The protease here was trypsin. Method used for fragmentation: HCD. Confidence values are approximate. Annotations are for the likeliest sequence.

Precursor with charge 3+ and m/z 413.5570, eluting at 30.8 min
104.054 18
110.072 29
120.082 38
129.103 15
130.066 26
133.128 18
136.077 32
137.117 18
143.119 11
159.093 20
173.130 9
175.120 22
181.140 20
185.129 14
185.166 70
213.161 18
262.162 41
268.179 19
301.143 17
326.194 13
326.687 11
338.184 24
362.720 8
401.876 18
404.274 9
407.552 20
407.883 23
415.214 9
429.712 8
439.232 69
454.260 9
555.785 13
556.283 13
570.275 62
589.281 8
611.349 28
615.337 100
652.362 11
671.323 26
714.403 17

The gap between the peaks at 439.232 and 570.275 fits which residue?
The gap is 131.043, which matches methionine (M), residue mass 131.040.

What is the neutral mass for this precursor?
Take the m/z, subtract 1.00728, multiply what remains by 3, and you get 1237.649 Da.

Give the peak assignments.
y1	175.120
y2	338.184
y3	439.232
y4	570.275
y5	671.323
y8++	555.785
b2-NH3	268.179
b3-NH3	454.260
b5-NH3	652.362
b5-H2O++	326.194
b5-NH3++	326.687
precursor-H2O+++	407.552
precursor-NH3+++	407.883
imm(M)	104.054
imm(Y)	136.077
imm(W)	159.093
y8++ M+1	556.283

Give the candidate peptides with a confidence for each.
1. KRWPTMTYR: very strong, 99%

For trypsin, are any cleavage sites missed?
The peptide has 2, after K1 and R2.

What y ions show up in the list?
y1, y2, y3, y4, y5 and y8.